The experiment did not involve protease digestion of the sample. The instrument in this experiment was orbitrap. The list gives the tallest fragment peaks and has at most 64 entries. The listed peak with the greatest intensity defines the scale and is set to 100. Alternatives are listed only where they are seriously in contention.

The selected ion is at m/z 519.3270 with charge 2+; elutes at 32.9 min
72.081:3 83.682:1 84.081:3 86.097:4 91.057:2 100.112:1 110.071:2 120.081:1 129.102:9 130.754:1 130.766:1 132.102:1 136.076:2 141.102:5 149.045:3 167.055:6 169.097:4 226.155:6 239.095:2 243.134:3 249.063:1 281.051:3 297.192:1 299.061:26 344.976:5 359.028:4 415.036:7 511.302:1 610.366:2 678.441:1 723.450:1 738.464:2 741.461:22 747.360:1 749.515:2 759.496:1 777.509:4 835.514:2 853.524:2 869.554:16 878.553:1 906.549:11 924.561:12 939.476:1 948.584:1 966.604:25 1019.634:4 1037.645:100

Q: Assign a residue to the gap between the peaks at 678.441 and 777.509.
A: Gap of 99.068 observed, consistent with residue mass 99.068 for valine (V).

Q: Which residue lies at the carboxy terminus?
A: That is leucine or isoleucine (L/I).

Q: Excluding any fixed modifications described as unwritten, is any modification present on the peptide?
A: No.

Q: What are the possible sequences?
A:
* APKPRKVEL - 99%

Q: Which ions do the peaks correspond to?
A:
m/z 132.102: y1
m/z 741.461: y6
m/z 869.554: y7
m/z 966.604: y8
m/z 169.097: b2
m/z 297.192: b3
m/z 678.441: b6
m/z 777.509: b7
m/z 906.549: b8
m/z 243.134: y2-H2O
m/z 723.450: y6-H2O
m/z 759.496: b7-H2O
m/z 141.102: a2
m/z 749.515: a7
m/z 878.553: a8
m/z 1037.645: parent
m/z 610.366: int. PRKVE
m/z 72.081: Imm-V
m/z 84.081: Imm-K-NH3
m/z 86.097: Imm-L/I